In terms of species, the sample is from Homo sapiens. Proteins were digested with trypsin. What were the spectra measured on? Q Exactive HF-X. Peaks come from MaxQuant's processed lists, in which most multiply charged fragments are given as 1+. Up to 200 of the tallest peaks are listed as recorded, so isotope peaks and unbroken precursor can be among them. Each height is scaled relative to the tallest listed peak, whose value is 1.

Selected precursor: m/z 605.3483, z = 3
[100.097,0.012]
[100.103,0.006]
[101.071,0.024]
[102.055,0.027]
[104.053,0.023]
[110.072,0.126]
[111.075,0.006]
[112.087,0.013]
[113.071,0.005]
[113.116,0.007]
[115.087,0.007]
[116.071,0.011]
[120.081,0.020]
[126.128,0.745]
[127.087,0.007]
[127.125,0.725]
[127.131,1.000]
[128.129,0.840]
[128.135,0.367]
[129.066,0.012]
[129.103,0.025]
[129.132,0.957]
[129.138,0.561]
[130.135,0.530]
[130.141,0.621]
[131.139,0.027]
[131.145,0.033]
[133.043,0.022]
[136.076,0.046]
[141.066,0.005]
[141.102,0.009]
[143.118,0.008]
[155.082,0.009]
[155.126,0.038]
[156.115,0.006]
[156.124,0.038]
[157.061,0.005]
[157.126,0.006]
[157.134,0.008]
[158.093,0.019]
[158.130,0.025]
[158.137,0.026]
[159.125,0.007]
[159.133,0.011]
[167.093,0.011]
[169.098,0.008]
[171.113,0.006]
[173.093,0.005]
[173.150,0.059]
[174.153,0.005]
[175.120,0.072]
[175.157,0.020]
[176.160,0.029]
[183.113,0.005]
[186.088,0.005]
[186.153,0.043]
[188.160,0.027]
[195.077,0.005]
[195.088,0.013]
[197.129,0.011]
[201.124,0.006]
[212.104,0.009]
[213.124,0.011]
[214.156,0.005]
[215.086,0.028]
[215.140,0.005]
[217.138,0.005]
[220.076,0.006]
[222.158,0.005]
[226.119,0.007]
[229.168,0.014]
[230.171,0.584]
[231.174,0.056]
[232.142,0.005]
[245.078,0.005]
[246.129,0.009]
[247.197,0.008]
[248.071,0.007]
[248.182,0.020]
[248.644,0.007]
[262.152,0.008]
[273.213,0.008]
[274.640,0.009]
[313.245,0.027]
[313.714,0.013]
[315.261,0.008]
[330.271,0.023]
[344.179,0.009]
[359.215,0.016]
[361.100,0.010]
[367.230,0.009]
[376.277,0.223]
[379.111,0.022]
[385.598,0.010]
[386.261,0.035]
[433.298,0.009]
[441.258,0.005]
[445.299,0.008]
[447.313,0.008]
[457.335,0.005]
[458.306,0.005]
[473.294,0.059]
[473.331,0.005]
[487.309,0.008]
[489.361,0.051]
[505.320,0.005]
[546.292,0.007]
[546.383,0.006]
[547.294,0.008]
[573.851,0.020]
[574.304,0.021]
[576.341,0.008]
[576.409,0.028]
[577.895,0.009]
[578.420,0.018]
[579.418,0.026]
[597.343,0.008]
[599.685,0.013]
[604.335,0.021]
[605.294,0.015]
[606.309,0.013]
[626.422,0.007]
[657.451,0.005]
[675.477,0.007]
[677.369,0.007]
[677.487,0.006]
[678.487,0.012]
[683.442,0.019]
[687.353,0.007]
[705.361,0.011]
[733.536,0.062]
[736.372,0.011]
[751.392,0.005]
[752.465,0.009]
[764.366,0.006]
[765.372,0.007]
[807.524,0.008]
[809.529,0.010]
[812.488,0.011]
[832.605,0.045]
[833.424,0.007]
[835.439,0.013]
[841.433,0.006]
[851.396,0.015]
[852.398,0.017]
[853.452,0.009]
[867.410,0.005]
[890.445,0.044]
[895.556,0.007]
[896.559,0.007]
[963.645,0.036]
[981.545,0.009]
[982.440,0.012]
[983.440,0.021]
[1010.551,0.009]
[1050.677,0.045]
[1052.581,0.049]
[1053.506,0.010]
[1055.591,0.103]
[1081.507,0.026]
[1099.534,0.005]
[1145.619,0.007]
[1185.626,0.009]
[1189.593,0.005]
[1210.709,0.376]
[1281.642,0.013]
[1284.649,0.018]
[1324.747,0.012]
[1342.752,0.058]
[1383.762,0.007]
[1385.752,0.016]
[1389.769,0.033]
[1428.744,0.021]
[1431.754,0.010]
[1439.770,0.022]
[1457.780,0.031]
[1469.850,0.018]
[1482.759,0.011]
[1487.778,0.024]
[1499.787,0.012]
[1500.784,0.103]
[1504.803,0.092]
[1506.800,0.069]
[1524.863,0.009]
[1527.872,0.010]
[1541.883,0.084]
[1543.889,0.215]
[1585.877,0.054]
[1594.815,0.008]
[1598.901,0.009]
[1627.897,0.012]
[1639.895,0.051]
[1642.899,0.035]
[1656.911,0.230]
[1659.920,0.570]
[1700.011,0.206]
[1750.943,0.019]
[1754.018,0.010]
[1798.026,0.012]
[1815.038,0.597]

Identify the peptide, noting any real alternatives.
DK(+229.16)MC(+57.02)SMVK(+229.16)K(+229.16) 0.99

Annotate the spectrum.
127.131 (reporter ion) | 129.132 (reporter ion) | 128.129 (reporter ion) | 126.128 (reporter ion) | 127.125 (reporter ion) | 130.141 (reporter ion) | 230.171 (tag ion) | 129.138 (reporter ion) | 130.135 (reporter ion) | 1210.709 (y6) | 128.135 (reporter ion) | 376.277 (y1) | 733.536 (y2) | 473.294 (b2) | 231.174 (tag ion isotope) | 832.605 (y3) | 1050.677 (y5) | 963.645 (y4) | 131.145 (reporter ion) | 131.139 (reporter ion) | 1081.507 (b7) | 104.053 (Imm-M) | 133.043 (Imm-C(cam)) | 851.396 (b5) | 982.440 (b6) | 736.372 (a4) | 1053.506 (a7) | 576.341 (a3) | 445.299 (a2) | 597.343 (y6-NH3++) | 764.366 (b4)

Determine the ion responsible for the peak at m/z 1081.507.
The identity of the m/z 1081.507 peak is b7: the first 7 residues (DKMCSMV), charge 1+.